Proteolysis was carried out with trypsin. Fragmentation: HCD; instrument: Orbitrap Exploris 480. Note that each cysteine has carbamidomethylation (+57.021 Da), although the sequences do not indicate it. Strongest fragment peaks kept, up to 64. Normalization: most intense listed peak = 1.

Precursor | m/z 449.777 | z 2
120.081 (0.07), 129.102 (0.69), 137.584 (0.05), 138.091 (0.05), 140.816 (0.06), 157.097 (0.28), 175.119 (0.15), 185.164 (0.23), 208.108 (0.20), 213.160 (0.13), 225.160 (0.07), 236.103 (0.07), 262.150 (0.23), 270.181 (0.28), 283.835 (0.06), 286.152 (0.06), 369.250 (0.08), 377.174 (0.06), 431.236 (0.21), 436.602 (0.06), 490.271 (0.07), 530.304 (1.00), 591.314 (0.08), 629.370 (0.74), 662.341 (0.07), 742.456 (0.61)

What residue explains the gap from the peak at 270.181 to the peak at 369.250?
Gap of 99.069 observed, consistent with residue mass 99.068 for valine (V).

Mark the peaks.
a2 129.102, b2 157.097, y1 175.119, internal-VL-CO 185.164, internal-VL 213.160, b3 270.181, y2-NH3 286.152, b4 369.250, y3 431.236, y4 530.304, y5 629.370, y6 742.456

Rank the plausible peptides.
GVLVVQQR
Probability correct: 99%

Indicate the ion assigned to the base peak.
The ion y4 accounts for m/z 530.304: the last 4 residues (VQQR), charge 1+.

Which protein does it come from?
Phosphoenolpyruvate-dependent phosphotransferase system (ptsP, P37177, Escherichia coli), residues 123 to 130.

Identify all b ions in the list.
b2, b3 and b4.

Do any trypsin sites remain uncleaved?
Zero missed sites.